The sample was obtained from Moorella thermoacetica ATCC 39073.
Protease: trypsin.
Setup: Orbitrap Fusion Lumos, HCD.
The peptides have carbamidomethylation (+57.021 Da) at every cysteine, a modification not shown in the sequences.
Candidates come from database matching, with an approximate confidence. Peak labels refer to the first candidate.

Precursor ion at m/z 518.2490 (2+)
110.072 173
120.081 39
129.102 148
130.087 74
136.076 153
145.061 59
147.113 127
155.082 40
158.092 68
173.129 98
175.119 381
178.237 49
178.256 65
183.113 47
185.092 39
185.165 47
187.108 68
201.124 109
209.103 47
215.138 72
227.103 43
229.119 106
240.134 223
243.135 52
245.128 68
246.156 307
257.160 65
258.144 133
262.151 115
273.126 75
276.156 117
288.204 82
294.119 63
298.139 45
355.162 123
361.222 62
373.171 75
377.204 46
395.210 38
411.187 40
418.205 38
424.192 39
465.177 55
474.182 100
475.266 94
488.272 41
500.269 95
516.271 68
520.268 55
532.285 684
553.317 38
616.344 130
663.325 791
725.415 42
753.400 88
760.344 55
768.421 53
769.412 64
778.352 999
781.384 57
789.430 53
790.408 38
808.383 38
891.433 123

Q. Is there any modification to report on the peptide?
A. No.

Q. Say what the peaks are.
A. 175.119 is y1+, 262.151 is y2+, 361.222 is y3+, 475.266 is y4+, 532.285 is y5+, 663.325 is y6+, 778.352 is y7+, 891.433 is y8+, 145.061 is b2+, 258.144 is b3+, 373.171 is b4+, 158.092 is y1-NH3+, 245.128 is y2-NH3+, 760.344 is y7-H2O+, 240.134 is b3-H2O+, 355.162 is b4-H2O+, 173.129 is internal SL-CO, 183.113 is internal SL-H2O, 187.108 is internal VS, 201.124 is internal SL, 229.119 is internal LD

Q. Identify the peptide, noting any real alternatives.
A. GSLDMGNVSR
Est. probability: 0.99
Alternative assignments: none in contention

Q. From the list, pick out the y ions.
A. y1, y2, y3, y4, y5, y6, y7 and y8.